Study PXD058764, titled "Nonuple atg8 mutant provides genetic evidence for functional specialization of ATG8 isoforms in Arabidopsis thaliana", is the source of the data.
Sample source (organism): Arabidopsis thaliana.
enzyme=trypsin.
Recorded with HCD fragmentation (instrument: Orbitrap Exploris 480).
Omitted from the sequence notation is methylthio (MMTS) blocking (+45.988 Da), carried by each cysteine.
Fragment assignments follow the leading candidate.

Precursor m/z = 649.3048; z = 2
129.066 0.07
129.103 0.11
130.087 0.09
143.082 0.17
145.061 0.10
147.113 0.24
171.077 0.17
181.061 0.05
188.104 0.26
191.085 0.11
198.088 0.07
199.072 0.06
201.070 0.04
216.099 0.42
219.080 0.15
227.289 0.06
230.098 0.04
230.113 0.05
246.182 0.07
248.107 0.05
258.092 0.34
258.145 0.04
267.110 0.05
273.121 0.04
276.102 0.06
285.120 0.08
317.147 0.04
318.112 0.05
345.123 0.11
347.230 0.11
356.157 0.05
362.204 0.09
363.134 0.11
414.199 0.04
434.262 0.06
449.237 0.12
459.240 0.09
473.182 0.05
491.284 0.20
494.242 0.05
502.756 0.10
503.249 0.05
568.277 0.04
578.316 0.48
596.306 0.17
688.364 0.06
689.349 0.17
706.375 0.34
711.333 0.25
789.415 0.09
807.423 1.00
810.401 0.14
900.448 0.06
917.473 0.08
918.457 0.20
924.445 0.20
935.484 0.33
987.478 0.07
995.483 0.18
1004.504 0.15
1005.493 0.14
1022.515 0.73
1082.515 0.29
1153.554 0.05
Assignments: 216.10 b2; 1082.52 y10; 188.10 a2; 711.33 y6; 147.11 y1; 924.45 y8; 995.48 y9; 596.31 y5; 810.40 y7; 449.24 y4; 129.10 y1-H2O; 362.20 y3; 130.09 y1-NH3; 285.12 b3-H2O; 198.09 b2-H2O; 199.07 b2-NH3; 356.16 b4-H2O; 258.15 y2-NH3; 273.12 internal SAN
Possible sequences:
1. NTSANVDFSSQK | very high, 99%
Mods: none; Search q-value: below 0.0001; Observed mass: 1296.595 Da